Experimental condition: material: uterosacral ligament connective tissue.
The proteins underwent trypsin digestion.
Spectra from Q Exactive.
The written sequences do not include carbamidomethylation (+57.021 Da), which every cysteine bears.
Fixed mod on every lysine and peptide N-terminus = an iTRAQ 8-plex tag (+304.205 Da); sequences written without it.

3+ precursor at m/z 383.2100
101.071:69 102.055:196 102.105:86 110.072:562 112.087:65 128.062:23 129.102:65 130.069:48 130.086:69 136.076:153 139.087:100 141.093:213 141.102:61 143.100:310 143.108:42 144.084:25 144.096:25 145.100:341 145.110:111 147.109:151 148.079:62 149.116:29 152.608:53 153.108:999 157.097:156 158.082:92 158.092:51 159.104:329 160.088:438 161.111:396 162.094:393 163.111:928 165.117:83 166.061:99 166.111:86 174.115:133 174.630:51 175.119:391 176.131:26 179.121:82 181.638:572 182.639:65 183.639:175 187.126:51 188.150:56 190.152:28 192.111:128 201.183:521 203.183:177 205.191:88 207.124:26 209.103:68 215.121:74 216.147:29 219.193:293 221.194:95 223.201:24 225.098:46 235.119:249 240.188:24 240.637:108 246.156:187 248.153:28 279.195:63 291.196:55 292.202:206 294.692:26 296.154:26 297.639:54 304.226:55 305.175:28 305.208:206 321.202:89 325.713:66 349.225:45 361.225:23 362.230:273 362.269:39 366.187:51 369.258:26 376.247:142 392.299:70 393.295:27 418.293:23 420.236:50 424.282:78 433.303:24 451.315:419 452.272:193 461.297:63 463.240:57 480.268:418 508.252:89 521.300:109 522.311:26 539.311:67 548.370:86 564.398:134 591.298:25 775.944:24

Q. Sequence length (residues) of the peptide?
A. Residue count: 7.

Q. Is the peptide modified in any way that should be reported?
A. No reportable modification.

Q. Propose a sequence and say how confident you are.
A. FSEPHAR
ID confidence: 99%

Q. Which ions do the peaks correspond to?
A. 102.055 imm E, 110.072 imm H, 112.087 imm R-NH3, 158.092 y1-NH3, 175.119 y1, 192.111 y3++, 240.637 y4++, 246.156 y2, 296.154 y5-H2O++, 366.187 y3-NH3, 424.282 a1, 463.240 y4-NH3, 480.268 y4, 521.300 b2-H2O, 539.311 b2, 591.298 y5-H2O

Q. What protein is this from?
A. cAMP-dependent protein kinase catalytic subunit alpha (PRKACA, P17612), residues 139 to 145; the same sequence is also encoded elsewhere (other genes: 1).

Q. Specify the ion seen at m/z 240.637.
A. The peak at m/z 240.637 is y4++: the last 4 residues (PHAR), charge 2+.

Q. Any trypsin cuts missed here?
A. None present.

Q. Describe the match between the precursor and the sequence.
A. Error -0.6 ppm vs. calculated m/z 383.2102.